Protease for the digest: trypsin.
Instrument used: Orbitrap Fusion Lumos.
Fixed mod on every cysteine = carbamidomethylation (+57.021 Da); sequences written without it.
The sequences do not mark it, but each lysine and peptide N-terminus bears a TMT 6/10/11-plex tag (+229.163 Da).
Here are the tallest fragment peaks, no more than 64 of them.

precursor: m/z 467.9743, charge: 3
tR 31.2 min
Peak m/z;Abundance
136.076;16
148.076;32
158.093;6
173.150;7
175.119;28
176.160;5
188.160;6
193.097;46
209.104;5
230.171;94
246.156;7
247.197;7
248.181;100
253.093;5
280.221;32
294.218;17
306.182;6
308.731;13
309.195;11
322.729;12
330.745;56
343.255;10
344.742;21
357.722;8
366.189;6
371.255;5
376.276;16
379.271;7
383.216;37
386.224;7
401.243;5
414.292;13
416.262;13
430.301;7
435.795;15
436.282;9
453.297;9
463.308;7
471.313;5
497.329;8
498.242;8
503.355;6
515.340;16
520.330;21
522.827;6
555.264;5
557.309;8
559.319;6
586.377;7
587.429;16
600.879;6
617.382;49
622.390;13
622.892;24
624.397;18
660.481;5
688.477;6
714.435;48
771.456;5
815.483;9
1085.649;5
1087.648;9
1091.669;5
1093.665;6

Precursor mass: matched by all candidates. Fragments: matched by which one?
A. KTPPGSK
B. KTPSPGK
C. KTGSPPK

It is A, KTPPGSK. Number of matched b and y ions: 12 for A, 10 for B and 8 for C.

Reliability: 0.99
Fragment assignments: 376.276 [y1 +K] | 463.308 [y2 +S] | 520.330 [y3 +G] | 617.382 [y4 +P] | 309.195 [y4++] | 714.435 [y5 +P] | 357.722 [y5++] | 815.483 [y6 +T] | 587.429 [b1 +K] | 294.218 [b1++] | 688.477 [b2 +T] | 344.742 [b2++] | 660.481 [a2] | 230.171 [cleaved tag]